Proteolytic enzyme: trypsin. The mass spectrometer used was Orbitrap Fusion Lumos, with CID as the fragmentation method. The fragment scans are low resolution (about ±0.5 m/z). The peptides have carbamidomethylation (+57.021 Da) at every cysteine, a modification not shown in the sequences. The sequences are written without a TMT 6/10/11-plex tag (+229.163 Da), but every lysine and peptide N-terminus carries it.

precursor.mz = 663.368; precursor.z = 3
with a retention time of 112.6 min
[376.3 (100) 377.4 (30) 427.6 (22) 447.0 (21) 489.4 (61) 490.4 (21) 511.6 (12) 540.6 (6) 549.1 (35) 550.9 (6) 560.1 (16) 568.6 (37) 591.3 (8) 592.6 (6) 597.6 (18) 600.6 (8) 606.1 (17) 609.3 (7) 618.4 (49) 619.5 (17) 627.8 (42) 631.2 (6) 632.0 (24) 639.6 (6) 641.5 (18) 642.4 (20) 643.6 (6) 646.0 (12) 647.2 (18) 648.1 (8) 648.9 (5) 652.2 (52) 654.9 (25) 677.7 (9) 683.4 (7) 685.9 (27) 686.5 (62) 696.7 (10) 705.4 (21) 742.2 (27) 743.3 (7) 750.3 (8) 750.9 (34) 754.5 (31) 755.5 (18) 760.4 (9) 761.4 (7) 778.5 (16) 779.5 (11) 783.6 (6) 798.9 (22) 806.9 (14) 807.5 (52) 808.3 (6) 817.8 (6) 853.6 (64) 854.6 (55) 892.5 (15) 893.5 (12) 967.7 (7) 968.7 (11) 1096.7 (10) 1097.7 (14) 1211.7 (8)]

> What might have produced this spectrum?
* PSNLLVNENCELK (prob. 99%)

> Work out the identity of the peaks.
y1 376.3
y1+i 377.4
b6²⁺ 427.6
y5²⁺ 447.0
y2 489.4
y2+i 490.4
y6²⁺ 511.6
b8²⁺ 549.1
y7²⁺ 568.6
b9²⁺ 606.1
y3 618.4
y3+i 619.5
b4 641.5
b10²⁺ 685.9
b5 754.5
b5+i 755.5
y4 778.5
b12²⁺ 806.9
b6 853.6
y5 892.5
b7 967.7
b8 1096.7

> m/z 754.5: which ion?
Identity of m/z 754.5: b5 - the first 5 residues (PSNLL), charge 1+.

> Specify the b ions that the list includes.
b4, b5, b6, b7, b8, b9, b10 and b12.